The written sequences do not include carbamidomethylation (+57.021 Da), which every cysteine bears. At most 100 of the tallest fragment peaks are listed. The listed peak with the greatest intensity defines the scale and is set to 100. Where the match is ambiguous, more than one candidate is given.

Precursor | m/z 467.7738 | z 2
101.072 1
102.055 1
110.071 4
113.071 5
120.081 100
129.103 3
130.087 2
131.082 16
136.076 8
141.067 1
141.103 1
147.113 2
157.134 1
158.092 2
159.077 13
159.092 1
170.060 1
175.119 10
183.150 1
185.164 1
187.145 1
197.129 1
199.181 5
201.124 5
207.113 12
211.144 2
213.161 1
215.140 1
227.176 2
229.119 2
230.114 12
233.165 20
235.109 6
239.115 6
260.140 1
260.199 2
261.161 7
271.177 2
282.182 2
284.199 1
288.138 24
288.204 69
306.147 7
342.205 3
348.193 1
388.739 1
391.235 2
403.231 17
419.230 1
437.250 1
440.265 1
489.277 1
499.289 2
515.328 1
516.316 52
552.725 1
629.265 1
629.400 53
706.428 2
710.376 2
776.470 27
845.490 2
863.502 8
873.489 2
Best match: ASFLLN[Deamidated]LR
Reliability: very strong, 99%
PTMs: deamidation on N6 | Formula: C43H71N11O12 | Calculated mass: 933.5284 Da | Mass error: +5.0 ppm | Matched intensity: 86% | Protein: Unconventional myosin-Ic (Myo1c, Q9WTI7) | Organism: Mus musculus | Measured neutral mass: 933.533 Da | Residues whose order the peaks leave open: none
Peak assignments: 120.081 (immonium F); 131.082 (a2); 141.067 (b2-H2O); 158.092 (y1-NH3); 159.077 (b2); 175.119 (y1); 199.181 (int(LL-CO)); 201.124 (int(LN[Deamidated]-CO)); 207.113 (int(SF-CO)); 227.176 (int(LL)); 229.119 (int(LN[Deamidated])); 233.165 (int(FL-CO)); 235.109 (int(SF)); 261.161 (int(FL)); 271.177 (y2-NH3); 288.138 (b3-H2O); 288.204 (y2); 306.147 (b3); 342.205 (int(LLN[Deamidated])); 348.193 (int(SFL)); 388.739 (y6^2); 391.235 (a4); 403.231 (y3); 419.230 (b4); 499.289 (y4-NH3); 516.316 (y4); 629.400 (y5); 776.470 (y6); 845.490 (y7-H2O); 863.502 (y7)

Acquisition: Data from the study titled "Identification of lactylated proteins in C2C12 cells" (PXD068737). This one is from Mus musculus. Recorded for this sample: strain: C2C12; material: cells; treatment: lactate; dose: 50 mM; extract: anti-lactyl-lysine immunoprecipitation. Peptides were produced with trypsin as the protease. Which instrument and fragmentation? Orbitrap Exploris 480 and HCD.